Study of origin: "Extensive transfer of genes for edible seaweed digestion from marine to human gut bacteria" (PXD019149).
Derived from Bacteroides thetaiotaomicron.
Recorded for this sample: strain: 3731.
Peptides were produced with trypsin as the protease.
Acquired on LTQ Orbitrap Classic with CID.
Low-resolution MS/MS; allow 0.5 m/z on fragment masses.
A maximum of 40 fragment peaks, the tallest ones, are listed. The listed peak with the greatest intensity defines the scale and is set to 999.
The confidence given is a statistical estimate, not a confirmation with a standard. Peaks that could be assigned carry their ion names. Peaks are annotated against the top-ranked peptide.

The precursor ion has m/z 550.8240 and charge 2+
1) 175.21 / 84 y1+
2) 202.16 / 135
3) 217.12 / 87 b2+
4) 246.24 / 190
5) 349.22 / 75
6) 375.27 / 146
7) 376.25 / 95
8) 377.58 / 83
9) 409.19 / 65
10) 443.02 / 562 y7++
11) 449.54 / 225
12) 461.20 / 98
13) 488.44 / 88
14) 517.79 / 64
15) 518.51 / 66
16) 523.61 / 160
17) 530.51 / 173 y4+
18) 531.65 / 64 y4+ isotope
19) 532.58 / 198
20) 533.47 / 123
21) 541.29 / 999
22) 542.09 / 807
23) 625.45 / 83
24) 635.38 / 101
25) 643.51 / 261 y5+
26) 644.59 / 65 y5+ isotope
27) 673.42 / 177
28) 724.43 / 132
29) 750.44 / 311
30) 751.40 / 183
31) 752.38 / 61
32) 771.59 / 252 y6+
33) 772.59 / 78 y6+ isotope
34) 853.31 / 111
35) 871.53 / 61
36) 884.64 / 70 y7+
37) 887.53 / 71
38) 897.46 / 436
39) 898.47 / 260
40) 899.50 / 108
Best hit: SEIQLNIKR [99%]
Molecular formula: C47H85N15O15; Calculated mass: 1099.6350 Da; Share of listed intensity explained: 23%